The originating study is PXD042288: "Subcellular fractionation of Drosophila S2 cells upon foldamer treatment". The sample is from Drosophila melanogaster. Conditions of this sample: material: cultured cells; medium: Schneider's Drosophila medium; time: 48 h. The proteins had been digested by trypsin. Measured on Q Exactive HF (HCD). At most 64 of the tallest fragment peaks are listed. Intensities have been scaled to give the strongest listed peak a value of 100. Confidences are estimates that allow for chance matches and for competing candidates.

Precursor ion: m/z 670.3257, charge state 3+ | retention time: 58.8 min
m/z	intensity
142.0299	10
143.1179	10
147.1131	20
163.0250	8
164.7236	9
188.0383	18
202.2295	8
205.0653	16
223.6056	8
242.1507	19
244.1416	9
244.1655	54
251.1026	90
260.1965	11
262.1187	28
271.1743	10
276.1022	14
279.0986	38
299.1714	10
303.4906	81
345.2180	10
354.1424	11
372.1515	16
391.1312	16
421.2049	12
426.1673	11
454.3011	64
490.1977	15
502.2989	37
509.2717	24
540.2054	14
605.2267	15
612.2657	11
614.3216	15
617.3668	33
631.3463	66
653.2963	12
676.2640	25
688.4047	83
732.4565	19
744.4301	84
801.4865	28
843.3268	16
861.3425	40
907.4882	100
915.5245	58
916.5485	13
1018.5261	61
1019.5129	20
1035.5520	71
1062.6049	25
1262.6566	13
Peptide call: GM(ox)ADVDAAGGIQYLENQLK
Confidence: high
Chemical formula: C85H137N23O31S | Precursor error: -0.9 ppm | Share of listed intensity explained: 47% | Bond coverage: 14 of 18 | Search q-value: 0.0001 | Residues the ladder does not order: G1-M2, A8-G10, N16-Q17
Peak identities: y7 907.4882; y6 744.4301; y8 1035.5520; y5 631.3463; y8-17 1018.5261; b10 861.3425; y4 502.2989; b7 676.2640; y8-18^2 509.2717; y1 147.1131; internal-IQ 242.1507; b10-18 843.3268; internal-ENQ 372.1515; b4 391.1312; b2 205.0653; y5-17 614.3216; b5 490.1977; b6 605.2267; b3 276.1022; b7-64 612.2657; y2 260.1965; internal-ENQ-18 354.1424; internal-GIQ 299.1714